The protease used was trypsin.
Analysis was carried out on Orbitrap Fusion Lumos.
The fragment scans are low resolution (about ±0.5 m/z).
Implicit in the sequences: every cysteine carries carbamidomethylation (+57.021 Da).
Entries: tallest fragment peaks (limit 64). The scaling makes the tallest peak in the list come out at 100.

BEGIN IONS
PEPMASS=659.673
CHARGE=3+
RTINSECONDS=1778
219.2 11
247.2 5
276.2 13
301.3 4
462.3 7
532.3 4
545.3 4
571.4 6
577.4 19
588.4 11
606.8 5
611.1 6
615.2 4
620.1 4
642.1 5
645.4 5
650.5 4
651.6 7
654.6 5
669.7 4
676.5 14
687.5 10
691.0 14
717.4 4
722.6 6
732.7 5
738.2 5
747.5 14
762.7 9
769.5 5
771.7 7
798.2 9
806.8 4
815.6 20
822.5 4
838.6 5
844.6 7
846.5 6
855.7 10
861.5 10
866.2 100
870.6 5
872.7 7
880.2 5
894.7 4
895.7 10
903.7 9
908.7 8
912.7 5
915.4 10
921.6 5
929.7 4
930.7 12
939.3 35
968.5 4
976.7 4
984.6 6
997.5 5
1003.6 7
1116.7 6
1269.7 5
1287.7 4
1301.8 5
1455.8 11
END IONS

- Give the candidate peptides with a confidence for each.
  1. VFTSVRPESLNAVDADTR, 99%

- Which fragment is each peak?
  219.2 -> a(2) | 247.2 -> b(2) | 276.2 -> y(2) | 462.3 -> y(4) | 577.4 -> y(5) | 651.6 -> b(12)^2 | 676.5 -> y(6) | 722.6 -> y(13)^2 | 747.5 -> y(7) | 769.5 -> b(7)-18 | 815.6 -> y(15)^2 | 861.5 -> y(8) | 866.2 -> y(16)^2 | 930.7 -> y(17)-18^2 | 939.3 -> y(17)^2 | 1003.6 -> b(9) | 1116.7 -> b(10) | 1287.7 -> y(12) | 1301.8 -> b(12)

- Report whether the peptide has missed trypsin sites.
  None.